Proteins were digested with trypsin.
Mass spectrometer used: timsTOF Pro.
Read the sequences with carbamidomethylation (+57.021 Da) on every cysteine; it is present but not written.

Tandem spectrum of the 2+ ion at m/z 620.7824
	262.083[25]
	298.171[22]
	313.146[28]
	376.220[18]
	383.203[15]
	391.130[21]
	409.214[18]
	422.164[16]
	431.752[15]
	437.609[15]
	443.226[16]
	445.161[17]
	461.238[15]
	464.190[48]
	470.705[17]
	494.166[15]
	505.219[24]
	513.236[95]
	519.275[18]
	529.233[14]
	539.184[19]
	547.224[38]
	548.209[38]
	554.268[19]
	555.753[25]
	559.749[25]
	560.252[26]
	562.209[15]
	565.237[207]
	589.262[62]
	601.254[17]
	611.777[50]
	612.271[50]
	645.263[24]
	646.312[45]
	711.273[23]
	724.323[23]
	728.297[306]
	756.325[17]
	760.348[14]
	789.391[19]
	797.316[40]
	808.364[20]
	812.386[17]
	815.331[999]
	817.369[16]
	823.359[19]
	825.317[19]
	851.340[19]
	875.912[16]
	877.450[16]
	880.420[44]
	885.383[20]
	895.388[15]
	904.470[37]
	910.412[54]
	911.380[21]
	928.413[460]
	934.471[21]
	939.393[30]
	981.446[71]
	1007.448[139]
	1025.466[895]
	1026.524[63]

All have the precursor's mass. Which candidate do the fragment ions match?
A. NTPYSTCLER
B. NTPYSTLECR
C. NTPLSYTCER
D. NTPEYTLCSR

The answer is C. In terms of matched b and y ions, the counts are 4 for A, 5 for B, 8 for C and 4 for D.

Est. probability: 99%
Peak assignments: 262.083 -> internal-TC; 313.146 -> b3; 461.238 -> internal-PLSY; 464.190 -> y3; 513.236 -> y8(2+); 547.224 -> y4-H2O; 548.209 -> y4-NH3; 565.237 -> y4; 611.777 -> precursor-H2O(2+); 612.271 -> precursor-NH3(2+); 711.273 -> y5-NH3; 728.297 -> y5; 760.348 -> b7-NH3; 797.316 -> y6-H2O; 815.331 -> y6; 911.380 -> y7-NH3; 928.413 -> y7; 1007.448 -> y8-H2O; 1025.466 -> y8